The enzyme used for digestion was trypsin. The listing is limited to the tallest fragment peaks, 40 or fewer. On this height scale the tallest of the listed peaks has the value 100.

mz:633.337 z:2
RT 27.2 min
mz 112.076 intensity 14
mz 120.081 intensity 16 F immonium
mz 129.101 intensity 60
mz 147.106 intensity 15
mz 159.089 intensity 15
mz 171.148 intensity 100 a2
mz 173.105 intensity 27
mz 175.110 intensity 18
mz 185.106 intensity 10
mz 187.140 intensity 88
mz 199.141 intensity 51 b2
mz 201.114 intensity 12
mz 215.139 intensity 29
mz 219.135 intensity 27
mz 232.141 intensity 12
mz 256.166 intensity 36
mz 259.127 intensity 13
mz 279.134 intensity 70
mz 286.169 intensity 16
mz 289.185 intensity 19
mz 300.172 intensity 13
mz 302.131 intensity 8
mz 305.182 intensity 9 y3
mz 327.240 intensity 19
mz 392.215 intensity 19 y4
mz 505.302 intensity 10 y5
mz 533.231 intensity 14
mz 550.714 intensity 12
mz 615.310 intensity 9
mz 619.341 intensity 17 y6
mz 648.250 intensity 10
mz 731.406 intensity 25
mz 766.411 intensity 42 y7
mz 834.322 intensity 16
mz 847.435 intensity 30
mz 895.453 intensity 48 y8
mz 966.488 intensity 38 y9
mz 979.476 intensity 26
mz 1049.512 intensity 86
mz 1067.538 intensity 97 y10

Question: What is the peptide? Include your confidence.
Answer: VVTAEFNLSSAK
Chance of being right: 90%

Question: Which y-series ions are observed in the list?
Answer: y3, y4, y5, y6, y7, y8, y9 and y10.

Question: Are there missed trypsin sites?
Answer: There are none.

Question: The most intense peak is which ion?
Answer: The signal at m/z 171.148 corresponds to a2, namely the first 2 residues (VV), charge 1+, minus CO.